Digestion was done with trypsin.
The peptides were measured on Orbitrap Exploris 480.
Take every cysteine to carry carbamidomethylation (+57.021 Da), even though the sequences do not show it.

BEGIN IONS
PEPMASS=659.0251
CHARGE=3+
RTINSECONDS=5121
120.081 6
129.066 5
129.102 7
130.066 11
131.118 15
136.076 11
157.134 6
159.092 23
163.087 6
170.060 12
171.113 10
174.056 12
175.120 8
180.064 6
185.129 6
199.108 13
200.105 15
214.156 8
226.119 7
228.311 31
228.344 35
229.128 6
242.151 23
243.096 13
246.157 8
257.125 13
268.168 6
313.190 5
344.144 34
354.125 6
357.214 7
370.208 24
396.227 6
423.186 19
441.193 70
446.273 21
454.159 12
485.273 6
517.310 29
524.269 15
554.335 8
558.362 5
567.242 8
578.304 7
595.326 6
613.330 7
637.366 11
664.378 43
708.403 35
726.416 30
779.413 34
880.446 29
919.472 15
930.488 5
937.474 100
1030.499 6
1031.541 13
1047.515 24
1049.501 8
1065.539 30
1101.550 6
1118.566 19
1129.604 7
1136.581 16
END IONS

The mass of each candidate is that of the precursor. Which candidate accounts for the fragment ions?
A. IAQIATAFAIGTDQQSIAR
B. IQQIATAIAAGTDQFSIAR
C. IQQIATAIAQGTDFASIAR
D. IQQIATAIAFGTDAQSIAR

Candidate C, IQQIATAIAQGTDFASIAR. Match counts for b and y ions: 5 for A, 10 for B, 14 for C and 9 for D.

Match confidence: confident, 99%
Explained peaks: 120.081 (F immonium), 157.134 (int IA-CO), 175.120 (y1), 185.129 (int IA), 200.105 (int AQ), 214.156 (a2), 229.128 (y2-NH3), 242.151 (b2), 246.157 (y2), 257.125 (int QQ), 313.190 (int QIA), 357.214 (int IATA), 370.208 (b3), 446.273 (y4), 517.310 (y5), 524.269 (y10-H2O^2), 554.335 (b5), 637.366 (b6-H2O), 664.378 (y6), 708.403 (b7-H2O), 726.416 (b7), 779.413 (y7), 880.446 (y8), 919.472 (y9-H2O), 937.474 (y9), 1047.515 (y10-H2O), 1065.539 (y10), 1118.566 (y11-H2O), 1136.581 (y11)